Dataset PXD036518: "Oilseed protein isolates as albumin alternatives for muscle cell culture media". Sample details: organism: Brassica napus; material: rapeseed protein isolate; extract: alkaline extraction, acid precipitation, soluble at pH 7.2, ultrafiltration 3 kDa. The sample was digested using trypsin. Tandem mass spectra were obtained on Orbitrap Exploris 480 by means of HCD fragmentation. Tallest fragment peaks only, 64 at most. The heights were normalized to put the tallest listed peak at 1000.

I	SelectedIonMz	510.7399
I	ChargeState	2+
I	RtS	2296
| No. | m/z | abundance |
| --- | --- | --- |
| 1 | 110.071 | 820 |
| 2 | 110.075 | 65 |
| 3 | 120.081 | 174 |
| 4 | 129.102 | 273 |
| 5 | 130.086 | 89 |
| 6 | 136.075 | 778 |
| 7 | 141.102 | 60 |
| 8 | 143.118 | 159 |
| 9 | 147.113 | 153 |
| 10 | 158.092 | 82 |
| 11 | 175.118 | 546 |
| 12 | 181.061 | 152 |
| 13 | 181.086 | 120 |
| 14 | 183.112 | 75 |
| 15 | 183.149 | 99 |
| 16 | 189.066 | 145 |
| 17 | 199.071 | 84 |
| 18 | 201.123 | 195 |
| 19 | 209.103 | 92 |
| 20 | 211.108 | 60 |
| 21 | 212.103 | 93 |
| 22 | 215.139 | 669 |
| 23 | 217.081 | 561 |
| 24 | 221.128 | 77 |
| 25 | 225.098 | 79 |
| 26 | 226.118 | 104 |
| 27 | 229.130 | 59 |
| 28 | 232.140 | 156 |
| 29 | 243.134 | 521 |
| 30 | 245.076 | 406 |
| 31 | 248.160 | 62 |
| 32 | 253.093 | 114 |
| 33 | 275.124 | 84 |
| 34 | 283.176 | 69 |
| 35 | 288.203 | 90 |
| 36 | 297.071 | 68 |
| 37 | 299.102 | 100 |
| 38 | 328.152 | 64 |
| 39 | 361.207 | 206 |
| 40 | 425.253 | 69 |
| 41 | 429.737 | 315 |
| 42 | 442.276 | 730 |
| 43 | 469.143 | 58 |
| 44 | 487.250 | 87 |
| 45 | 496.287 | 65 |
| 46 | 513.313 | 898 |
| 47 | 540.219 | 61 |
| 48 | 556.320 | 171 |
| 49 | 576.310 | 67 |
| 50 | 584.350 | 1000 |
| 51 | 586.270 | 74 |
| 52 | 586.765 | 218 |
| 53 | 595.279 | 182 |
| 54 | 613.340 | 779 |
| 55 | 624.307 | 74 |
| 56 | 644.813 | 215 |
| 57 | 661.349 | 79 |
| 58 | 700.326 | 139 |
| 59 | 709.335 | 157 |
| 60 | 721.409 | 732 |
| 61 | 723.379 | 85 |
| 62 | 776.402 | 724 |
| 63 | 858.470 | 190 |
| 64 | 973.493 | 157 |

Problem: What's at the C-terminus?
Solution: It is arginine (R).

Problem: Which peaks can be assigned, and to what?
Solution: {"Imm-Y": 136.08, "y1-17": 158.09, "y1": 175.12, "a2": 217.08, "y2": 232.14, "b2": 245.08, "y4-17": 425.25, "y4": 442.28, "y5": 556.32, "y6": 613.34, "y7": 776.40}

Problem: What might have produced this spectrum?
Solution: DEYGNPIGR (confidence 0.99)